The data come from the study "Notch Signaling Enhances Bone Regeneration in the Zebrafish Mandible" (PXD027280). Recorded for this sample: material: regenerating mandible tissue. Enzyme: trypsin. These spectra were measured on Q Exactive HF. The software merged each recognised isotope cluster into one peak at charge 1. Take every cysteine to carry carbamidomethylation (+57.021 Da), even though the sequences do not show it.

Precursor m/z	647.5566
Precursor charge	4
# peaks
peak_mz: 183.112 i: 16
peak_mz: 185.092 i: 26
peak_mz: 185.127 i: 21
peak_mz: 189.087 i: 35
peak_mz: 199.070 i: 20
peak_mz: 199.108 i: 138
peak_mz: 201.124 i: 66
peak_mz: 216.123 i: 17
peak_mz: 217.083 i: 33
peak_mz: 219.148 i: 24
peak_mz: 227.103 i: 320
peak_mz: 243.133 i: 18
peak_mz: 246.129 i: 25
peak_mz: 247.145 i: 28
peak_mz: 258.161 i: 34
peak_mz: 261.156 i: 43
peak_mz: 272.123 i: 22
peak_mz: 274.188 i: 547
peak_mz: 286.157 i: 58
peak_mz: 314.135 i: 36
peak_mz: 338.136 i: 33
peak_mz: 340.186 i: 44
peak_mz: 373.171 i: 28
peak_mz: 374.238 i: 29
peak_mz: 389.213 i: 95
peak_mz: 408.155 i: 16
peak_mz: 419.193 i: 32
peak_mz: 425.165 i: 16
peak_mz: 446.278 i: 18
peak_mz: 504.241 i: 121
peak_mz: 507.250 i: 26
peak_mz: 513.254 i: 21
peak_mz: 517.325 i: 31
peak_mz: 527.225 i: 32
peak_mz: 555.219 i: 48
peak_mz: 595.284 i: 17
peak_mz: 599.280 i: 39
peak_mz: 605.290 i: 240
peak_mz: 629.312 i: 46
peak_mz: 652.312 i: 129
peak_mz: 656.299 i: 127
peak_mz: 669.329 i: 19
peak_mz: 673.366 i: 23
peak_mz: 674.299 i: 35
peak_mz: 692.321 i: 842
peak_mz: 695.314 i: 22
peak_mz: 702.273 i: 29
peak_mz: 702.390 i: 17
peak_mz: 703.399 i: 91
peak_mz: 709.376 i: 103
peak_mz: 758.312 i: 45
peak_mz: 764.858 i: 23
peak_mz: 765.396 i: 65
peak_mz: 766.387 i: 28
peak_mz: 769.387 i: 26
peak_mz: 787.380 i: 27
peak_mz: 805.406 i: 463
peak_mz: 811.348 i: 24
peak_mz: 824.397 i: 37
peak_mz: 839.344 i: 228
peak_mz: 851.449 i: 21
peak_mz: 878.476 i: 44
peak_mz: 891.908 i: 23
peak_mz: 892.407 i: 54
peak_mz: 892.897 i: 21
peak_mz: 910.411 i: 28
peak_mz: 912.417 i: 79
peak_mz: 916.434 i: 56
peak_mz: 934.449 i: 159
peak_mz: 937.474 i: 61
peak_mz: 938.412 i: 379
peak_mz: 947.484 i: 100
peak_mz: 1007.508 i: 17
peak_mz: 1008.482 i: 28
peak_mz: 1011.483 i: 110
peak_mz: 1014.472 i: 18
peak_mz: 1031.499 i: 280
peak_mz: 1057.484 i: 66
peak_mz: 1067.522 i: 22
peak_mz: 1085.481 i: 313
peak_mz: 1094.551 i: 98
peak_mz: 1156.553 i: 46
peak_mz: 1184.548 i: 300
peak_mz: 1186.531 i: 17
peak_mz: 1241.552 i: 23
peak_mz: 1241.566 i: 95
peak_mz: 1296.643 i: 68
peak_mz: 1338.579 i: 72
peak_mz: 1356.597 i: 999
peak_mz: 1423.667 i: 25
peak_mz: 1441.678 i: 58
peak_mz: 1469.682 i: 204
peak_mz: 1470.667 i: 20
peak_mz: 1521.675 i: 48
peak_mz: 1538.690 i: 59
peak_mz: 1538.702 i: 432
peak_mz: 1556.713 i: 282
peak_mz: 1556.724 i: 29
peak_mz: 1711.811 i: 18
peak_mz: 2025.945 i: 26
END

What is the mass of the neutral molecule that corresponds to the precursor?
A neutral mass of 2586.197 Da follows from (m/z − 1.00728) × 4.

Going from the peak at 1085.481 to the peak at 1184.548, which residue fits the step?
Delta = 99.067; match: valine (V) (residue mass 99.068).

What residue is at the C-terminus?
R = arginine.

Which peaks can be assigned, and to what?
183.112 [internal-LS-H2O], 185.092 [internal-SP], 189.087 [a2+], 199.070 [b2-H2O+], 199.108 [internal-PE-CO], 201.124 [internal-LS], 217.083 [b2+], 219.148 [internal-VF-CO], 227.103 [internal-PE], 243.133 [internal-EI], 247.145 [internal-VF], 272.123 [internal-VGD], 274.188 [y2+], 314.135 [internal-SPE], 340.186 [internal-PEI], 373.171 [internal-GDLS], 389.213 [y3+], 419.193 [internal-FVGD], 504.241 [y4+], 507.250 [y9-H2O++], 527.225 [a5+], 555.219 [b5+], 605.290 [y5+], 629.312 [y17+++], 692.321 [y6+], 805.406 [y7+], 811.348 [a7+], 839.344 [b7+], 891.908 [b16++], 910.411 [a8+], 916.434 [y8-H2O+], 934.449 [y8+], 938.412 [b8+], 1008.482 [y18-NH3++], 1014.472 [y9-NH3+], 1031.499 [y9+], 1057.484 [a9+], 1085.481 [b9+], 1156.553 [a10+], 1184.548 [b10+], 1241.566 [b11+], 1338.579 [b12-H2O+], 1356.597 [b12+], 1441.678 [a13+], 1469.682 [b13+], 1538.702 [b14-H2O+], 1556.713 [b14+]

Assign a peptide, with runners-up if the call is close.
DTSNHFHVFVGDLSPEISTDDVR (high, 99%)